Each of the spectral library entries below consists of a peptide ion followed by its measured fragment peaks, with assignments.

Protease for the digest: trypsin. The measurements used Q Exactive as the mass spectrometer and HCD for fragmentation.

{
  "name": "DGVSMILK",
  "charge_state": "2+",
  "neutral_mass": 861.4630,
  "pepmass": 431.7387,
  "peak_list": [[104.054,37,"M immonium"],[120.081,38],[127.050,117],[129.102,304,"y1-H2O+"],[130.086,145,"y1-NH3+"],[133.086,34],[143.082,37],[145.061,201,"a2+"],[147.113,343,"y1+"],[157.098,37,"internal GV"],[159.114,46,"internal VS-CO"],[160.043,45],[173.056,219,"b2+"],[178.053,252],[187.108,46,"internal VS"],[191.085,91,"internal SM-CO"],[199.181,39],[207.113,30],[209.093,76],[210.026,69],[217.138,31],[219.080,311,"internal SM"],[226.119,250],[242.187,61,"y2-H2O+"],[244.130,103,"a3+"],[246.080,70],[260.197,487,"y2+"],[272.125,51,"b3+"],[287.142,31],[300.138,50],[332.164,419,"internal SMI"],[341.146,39,"b4-H2O+"],[371.172,33],[373.281,194,"y3+"],[445.250,51,"internal SMIL"],[504.322,132,"y4+"],[591.354,999,"y5+"],[690.423,176,"y6+"],[747.444,42,"y7+"],[757.425,30]]
}
Estimated probability: 0.99

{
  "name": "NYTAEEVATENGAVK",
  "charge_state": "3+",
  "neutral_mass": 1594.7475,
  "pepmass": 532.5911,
  "peak_list": [[102.055,344,"E immonium"],[116.994,102],[129.103,268,"y1-H2O+"],[130.086,176,"y1-NH3+"],[136.076,606,"Y immonium"],[139.051,92],[143.119,121],[145.097,300,"internal TA-CO"],[146.059,129],[147.112,353,"y1+"],[157.696,110],[173.092,449,"internal TA"],[201.087,262,"internal AE"],[210.024,152],[231.096,144,"internal TE"],[233.093,446],[246.182,188,"y2+"],[250.119,767,"a2+"],[259.092,158,"internal EE"],[261.090,177,"b2-NH3+"],[278.113,418,"b2+"],[302.134,226,"internal TAE"],[330.128,156,"internal AEE"],[361.151,236,"b3-H2O+"],[374.240,229,"y4+"],[379.161,238,"b3+"],[386.205,129,"y8-H2O++"],[431.177,256,"internal TAEE"],[432.186,203,"b4-H2O+"],[473.196,114],[488.283,440,"y5+"],[547.272,130],[579.239,258,"b5+"],[617.326,470,"y6+"],[708.283,318,"b6+"],[718.373,999,"y7+"],[771.400,363,"y8-H2O+"],[772.392,233],[789.409,783,"y8+"],[790.403,342]]
}
Estimated probability: 0.99

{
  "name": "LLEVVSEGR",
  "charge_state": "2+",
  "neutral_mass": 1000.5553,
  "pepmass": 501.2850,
  "peak_list": [[110.072,73],[120.081,50],[136.076,96],[156.113,65],[158.092,113,"y1-NH3+"],[175.119,999,"y1+"],[178.054,244],[186.124,247],[199.180,363,"a2+"],[210.026,188],[211.530,60],[212.022,159],[214.119,491],[227.175,172,"b2+"],[232.141,52,"y2+"],[271.177,635],[285.047,58],[286.049,79],[287.042,91],[288.046,116],[288.204,52],[290.049,83],[327.204,184],[356.218,46,"b3+"],[370.245,52],[378.988,58],[380.231,69],[387.270,44],[439.271,48],[448.217,133,"y4+"],[466.275,83],[467.263,56],[483.152,72],[483.305,107],[484.288,834],[547.285,190,"y5+"],[646.354,146,"y6+"],[721.282,49],[775.394,565,"y7+"],[776.386,98]]
}
Estimated probability: 0.99

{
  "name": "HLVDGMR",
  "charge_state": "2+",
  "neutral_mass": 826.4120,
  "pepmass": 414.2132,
  "peak_list": [[104.053,38,"M immonium"],[104.071,37],[110.072,999,"H immonium"],[115.087,22],[129.103,64],[130.086,52],[136.076,45],[138.066,68],[147.113,60],[158.093,64,"y1-NH3+"],[175.119,125,"y1+"],[178.053,28],[178.134,81],[181.098,32],[185.165,20],[204.136,23],[206.129,33],[208.108,17],[209.091,23],[210.025,287],[223.155,459,"a2+"],[226.119,21],[234.123,18],[246.062,19],[251.150,298,"b2+"],[272.124,27,"internal VDG"],[325.187,20],[328.143,19],[332.208,51,"b3-H2O+"],[346.155,32,"y3-NH3+"],[363.181,476,"y3+"],[405.212,33,"parent-H2O++"],[461.183,38,"y4-NH3+"],[465.244,24,"b4+"],[478.207,81,"y4+"],[532.287,18],[537.229,18],[577.276,504,"y5+"],[602.334,33],[690.361,450,"y6+"]]
}
Estimated probability: 0.99